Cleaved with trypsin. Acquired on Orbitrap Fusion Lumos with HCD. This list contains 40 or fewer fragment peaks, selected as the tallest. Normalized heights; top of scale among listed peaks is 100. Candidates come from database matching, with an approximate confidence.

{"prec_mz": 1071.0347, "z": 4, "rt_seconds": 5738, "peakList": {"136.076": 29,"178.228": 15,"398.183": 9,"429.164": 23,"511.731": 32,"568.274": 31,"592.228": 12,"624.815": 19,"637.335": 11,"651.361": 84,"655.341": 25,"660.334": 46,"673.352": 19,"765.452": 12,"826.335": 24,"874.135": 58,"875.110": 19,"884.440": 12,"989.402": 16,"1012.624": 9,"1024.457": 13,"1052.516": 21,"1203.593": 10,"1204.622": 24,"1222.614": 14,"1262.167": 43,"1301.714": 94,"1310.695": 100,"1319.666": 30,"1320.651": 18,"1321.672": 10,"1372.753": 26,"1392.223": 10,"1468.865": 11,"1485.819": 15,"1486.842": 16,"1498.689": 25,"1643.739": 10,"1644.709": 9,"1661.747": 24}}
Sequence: AQGTLTTPNWPESDYPPGISC[+57.0215]SWHIIAPPDQVISLTFGK
ID confidence: 60%
Other candidates: none close
Measured neutral mass: 4280.110 Da
Annotated peaks: 1310.70 y24(2+), 1301.71 y12, 651.36 y12(2+), 874.14 y24(3+), 1262.17 y23(2+), 136.08 immonium Y, 1372.75 y13, 1498.69 b14, 655.34 b7-18, 1204.62 y22-18(2+), 1661.75 b15, 429.16 int PESD, 1052.52 b10-18, 673.35 b7, 1485.82 y14, 884.44 b9, 765.45 y7, 592.23 int PESDY, 1643.74 b15-18, 1392.22 y25(2+), 1203.59 y32(3+), 1644.71 b15-17, 398.18 int PNW